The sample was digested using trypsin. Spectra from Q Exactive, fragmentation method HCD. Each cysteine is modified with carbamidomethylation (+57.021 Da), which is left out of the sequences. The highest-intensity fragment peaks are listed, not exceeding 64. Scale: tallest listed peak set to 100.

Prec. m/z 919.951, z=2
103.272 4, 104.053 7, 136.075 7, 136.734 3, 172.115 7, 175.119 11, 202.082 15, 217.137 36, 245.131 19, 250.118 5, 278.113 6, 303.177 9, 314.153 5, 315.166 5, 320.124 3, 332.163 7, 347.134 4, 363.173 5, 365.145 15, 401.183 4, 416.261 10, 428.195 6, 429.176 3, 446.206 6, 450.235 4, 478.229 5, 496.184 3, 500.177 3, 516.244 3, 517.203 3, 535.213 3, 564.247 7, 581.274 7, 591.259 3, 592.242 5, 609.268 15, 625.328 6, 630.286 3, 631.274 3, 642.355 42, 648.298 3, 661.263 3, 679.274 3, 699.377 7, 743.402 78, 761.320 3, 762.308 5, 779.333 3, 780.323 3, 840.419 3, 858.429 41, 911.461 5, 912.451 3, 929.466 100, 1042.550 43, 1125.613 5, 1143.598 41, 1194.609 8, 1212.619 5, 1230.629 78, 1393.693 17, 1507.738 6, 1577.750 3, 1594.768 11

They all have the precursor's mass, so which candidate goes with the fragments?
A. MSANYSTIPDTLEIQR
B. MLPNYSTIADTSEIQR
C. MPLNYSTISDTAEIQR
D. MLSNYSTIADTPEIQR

The peptide is MLSNYSTIADTPEIQR (D). The b and y ions that match come to 3 for A, 5 for B, 3 for C and 17 for D.

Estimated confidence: confident, 99%
Peak identities:
| m/z | ion |
|---|---|
| 104.053 | imm M |
| 136.075 | imm Y |
| 175.119 | y1 |
| 202.082 | internal SN |
| 217.137 | a2 |
| 245.131 | b2 |
| 250.118 | internal NY-CO |
| 278.113 | internal NY |
| 303.177 | y2 |
| 314.153 | b3-H2O |
| 315.166 | internal LSN |
| 332.163 | b3 |
| 347.134 | internal SNY-H2O |
| 365.145 | internal SNY |
| 416.261 | y3 |
| 428.195 | b4-H2O |
| 429.176 | b4-NH3 |
| 446.206 | b4 |
| 478.229 | internal LSNY |
| 581.274 | a5 |
| 591.259 | b5-H2O |
| 592.242 | b5-NH3 |
| 609.268 | b5 |
| 625.328 | y5-NH3 |
| 642.355 | y5 |
| 679.274 | b6-NH3 |
| 743.402 | y6 |
| 779.333 | b7-H2O |
| 780.323 | b7-NH3 |
| 840.419 | y7-H2O |
| 858.429 | y7 |
| 911.461 | y8-H2O |
| 929.466 | y8 |
| 1042.550 | y9 |
| 1143.598 | y10 |
| 1212.619 | y11-H2O |
| 1230.629 | y11 |
| 1393.693 | y12 |
| 1507.738 | y13 |
| 1577.750 | y14-NH3 |
| 1594.768 | y14 |